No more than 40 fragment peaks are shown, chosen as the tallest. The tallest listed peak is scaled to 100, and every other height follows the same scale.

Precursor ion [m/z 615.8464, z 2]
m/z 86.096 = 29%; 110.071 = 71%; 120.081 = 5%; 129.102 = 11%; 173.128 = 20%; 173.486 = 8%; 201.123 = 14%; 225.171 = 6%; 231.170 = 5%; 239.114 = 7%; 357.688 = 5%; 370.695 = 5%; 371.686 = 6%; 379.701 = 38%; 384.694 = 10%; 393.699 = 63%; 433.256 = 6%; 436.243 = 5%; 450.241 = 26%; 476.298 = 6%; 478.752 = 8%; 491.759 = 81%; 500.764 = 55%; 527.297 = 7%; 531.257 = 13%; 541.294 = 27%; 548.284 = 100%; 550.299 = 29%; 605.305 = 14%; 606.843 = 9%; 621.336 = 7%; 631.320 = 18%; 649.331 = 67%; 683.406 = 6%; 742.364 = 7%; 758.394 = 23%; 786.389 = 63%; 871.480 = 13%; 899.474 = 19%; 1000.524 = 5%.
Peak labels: imm. L/I at 86.096, imm. H at 110.071, internal TV-28 at 173.128, internal TV at 201.123, y2 at 231.170, internal TH at 239.114, b6-18(2+) at 384.694, b6(2+) at 393.699, b3 at 433.256, b7(2+) at 450.241, b8-18(2+) at 491.759, b8(2+) at 500.764, b4-17 at 531.257, b9-18(2+) at 541.294, b4 at 548.284, b9(2+) at 550.299, precursor-18(2+) at 606.843, a5 at 621.336, b5-18 at 631.320, b5 at 649.331, y6 at 683.406, a6 at 758.394, b6 at 786.389, a7 at 871.480, b7 at 899.474, b8 at 1000.524
Hits:
1) RLYDTHITVL	99%
Mods: none; Theoretical neutral mass: 1229.6768 Da; Intensity explained: 86%; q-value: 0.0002; From protein: Ubiquitin carboxyl-terminal hydrolase 11 (USP11, P51784); Residues: 253-262; Taxon: Homo sapiens; Residues the ladder does not order: R1-Y3

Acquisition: Material from Homo sapiens was analysed. Conditions of this sample: run type: fraction series; strain: SK-N-MC expressing HLA-A*02:01; material: cells; health: Ewing sarcoma; treatment: interferon gamma; dose: 100 IU/mL; time: 24 h; extract: HLA class I peptides (bb7.2 immunoprecipitation); fraction: 3. Protease treatment was omitted before the peptides were measured. Precursors were fragmented using HCD; instrument: Orbitrap Fusion.